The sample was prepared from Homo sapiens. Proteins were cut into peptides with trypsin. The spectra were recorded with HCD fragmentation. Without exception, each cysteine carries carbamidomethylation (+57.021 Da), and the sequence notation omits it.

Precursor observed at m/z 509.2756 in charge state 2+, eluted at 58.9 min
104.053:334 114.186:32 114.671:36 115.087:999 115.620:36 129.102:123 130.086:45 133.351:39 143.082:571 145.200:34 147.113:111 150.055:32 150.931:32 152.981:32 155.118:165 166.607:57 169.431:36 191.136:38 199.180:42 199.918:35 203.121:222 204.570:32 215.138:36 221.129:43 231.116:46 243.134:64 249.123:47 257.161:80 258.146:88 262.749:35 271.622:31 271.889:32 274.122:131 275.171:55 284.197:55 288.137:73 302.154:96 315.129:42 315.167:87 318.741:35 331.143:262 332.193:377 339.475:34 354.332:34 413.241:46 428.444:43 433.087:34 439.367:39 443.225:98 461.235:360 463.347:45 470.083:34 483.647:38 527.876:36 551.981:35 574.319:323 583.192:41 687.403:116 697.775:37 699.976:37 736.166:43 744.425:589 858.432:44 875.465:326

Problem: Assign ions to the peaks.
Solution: 147.11 y1; 275.17 y2; 332.19 y3; 461.24 y4; 574.32 y5; 687.40 y6; 744.43 y7; 875.47 y8; 143.08 b1; 274.12 b2; 331.14 b3; 129.10 y1-H2O; 130.09 y1-NH3; 257.16 y2-H2O; 258.15 y2-NH3; 315.17 y3-NH3; 443.23 y4-H2O; 858.43 y8-NH3; 115.09 a1; 215.14 int. IE-CO; 243.13 int. IE; 284.20 int. GLI; 302.15 int. MGL; 315.13 int. EGQ; 413.24 int. GLIE; 104.05 immonium M

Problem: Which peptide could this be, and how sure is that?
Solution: [+43.0058]-VMGLIEGQK (99%)

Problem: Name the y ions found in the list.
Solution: y1, y2, y3, y4, y5, y6, y7 and y8.

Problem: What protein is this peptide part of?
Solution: Aldehyde dehydrogenase, dimeric NADP-preferring (ALDH3A1, P30838), residues 294 to 302.